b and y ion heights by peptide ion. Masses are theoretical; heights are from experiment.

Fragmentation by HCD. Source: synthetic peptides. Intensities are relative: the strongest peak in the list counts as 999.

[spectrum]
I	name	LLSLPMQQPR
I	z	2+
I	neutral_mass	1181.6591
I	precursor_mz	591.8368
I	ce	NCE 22
n	mass/charge	abundance	Annotation
1	227.175	240	b2+
2	272.172	50	y2+
3	314.207	190	b3+
4	378.695	240	y6++
5	400.230	30	y3+
6	427.292	80	b4+
7	435.237	60	y7++
8	478.753	80	y8++
9	528.289	30	y4+
10	535.295	30	y9++
11	659.329	20	y5+
12	756.382	999	y6+
13	869.466	90	y7+
14	956.498	370	y8+

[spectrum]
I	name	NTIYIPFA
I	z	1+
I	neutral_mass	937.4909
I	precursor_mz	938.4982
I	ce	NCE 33
n	mass/charge	abundance	Annotation
1	216.098	370	b2+
2	237.123	80	y2+
3	329.182	999	b3+
4	334.176	450	y3+
5	492.245	490	b4+

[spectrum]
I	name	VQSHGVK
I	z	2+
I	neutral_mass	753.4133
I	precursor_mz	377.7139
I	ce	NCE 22
n	mass/charge	abundance	Annotation
1	147.113	90	y1+
2	228.134	280	b2+
3	303.203	90	y3+
4	315.166	20	b3+
5	328.180	180	y6++
6	440.262	60	y4+
7	452.225	20	b4+
8	509.247	30	b5+
9	527.294	999	y5+
10	608.315	110	b6+
11	655.352	440	y6+

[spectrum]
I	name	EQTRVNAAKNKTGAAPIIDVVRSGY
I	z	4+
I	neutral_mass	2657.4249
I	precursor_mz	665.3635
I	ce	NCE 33
n	mass/charge	abundance	Annotation
1	182.081	130	y1+
2	239.103	10	y2+
3	258.108	30	b2+
4	326.135	10	y3+
5	400.206	20	b7++
6	454.745	20	y8++
7	482.236	110	y4+
8	514.278	20	b15+++
9	515.257	30	b4+
10	546.629	150	b16+++
11	556.794	20	b10++
12	559.814	70	y10++
13	581.304	400	y5+
14	584.323	50	b17+++
15	614.326	30	b5+
16	620.841	40	b11++
17	660.360	60	b19+++
18	680.373	390	y6+
19	682.376	30	y20+++
20	699.876	10	b13++
21	728.369	40	b6+
22	735.395	60	b14++
23	770.913	509	b15++
24	795.400	999	y7+
25	799.406	50	b7+
26	819.440	60	b16++
27	826.458	20	b24+++
28	870.443	80	b8+
29	875.982	390	b17++
30	908.484	579	y8+
31	932.524	30	b18++
32	990.037	50	b19++
33	998.538	40	b9+
34	1021.568	90	y9+
35	1112.581	10	b10+
36	1118.620	50	y10+

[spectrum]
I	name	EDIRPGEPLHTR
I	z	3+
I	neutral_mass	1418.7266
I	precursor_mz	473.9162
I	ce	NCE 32
n	mass/charge	abundance	Annotation
1	175.119	140	y1+
2	207.116	270	y3++
3	245.077	40	b2+
4	263.658	40	y4++
5	276.167	250	y2+
6	312.185	450	y5++
7	399.193	30	b7++
8	413.226	999	y3+
9	447.719	10	b8++
10	453.743	90	y8++
11	514.262	50	b4+
12	526.310	380	y4+
13	531.794	100	y9++
14	588.336	350	y10++
15	623.362	450	y5+
16	645.849	230	y11++
17	668.336	60	b6+
18	797.379	330	b7+
19	809.426	30	y7+
20	906.479	50	y8+
21	1007.516	30	b9+

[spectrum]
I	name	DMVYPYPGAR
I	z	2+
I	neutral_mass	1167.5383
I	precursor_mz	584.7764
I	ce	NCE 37
n	mass/charge	abundance	Annotation
1	175.119	110	y1+
2	247.075	809	b2+
3	330.677	60	y6++
4	346.143	150	b3+
5	400.230	340	y4+
6	563.294	110	y5+
7	660.346	999	y6+
8	823.410	390	y7+
9	922.478	110	y8+